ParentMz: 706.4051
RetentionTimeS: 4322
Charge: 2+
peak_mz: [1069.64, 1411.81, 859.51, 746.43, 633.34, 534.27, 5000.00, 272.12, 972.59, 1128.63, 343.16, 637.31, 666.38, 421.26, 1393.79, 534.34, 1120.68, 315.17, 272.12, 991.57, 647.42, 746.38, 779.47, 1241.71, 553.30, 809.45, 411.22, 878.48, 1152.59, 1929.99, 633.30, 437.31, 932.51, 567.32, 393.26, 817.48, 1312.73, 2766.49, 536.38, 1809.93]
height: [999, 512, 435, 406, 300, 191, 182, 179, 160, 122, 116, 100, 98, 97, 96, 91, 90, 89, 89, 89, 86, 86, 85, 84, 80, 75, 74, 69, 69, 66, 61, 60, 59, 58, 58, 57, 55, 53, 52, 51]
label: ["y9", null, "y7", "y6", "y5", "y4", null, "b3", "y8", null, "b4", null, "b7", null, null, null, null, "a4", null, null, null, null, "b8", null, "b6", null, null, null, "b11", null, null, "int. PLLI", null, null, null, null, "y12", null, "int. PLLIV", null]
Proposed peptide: VGDAPLLIVNC[Carbamidomethyl]LK - 99%
Formula: C63H110N16O18S | Intensity explained: 58% | Precursor neutral mass: 1410.796 Da

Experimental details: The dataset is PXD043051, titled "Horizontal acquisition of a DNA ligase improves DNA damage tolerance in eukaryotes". Species: Adineta vaga. The sample: material: whole animal soluble protein extract. Enzyme used for proteolysis: trypsin. Analysis was carried out on timsTOF Pro.